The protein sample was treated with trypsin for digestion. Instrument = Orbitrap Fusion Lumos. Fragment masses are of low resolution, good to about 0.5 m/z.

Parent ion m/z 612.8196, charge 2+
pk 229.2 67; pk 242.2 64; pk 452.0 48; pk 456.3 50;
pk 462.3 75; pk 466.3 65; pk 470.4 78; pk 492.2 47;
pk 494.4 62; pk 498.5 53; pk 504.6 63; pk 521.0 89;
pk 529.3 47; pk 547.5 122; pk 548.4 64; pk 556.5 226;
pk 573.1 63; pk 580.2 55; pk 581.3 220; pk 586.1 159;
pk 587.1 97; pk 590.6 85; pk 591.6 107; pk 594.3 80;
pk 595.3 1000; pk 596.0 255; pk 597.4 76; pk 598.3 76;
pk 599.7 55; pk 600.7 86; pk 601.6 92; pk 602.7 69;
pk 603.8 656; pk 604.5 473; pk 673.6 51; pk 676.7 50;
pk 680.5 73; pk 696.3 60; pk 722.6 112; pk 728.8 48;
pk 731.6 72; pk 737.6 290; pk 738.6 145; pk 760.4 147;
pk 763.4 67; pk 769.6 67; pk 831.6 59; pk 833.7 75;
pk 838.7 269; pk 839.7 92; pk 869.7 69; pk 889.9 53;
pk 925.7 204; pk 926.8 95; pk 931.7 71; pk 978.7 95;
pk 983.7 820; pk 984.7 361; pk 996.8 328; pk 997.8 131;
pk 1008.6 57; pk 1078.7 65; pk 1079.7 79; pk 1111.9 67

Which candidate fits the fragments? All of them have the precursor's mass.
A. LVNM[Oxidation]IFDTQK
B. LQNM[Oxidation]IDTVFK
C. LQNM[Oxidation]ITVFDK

The answer is LQNM[Oxidation]IDTVFK, option B.

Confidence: secure, 99%
Annotated peaks: 242.2 (b2); 494.4 (y4); 556.5 (y9++); 598.3 (b5-H2O); 603.8 (p-H2O++); 722.6 (y6); 983.7 (y8); 984.7 (y8 13C)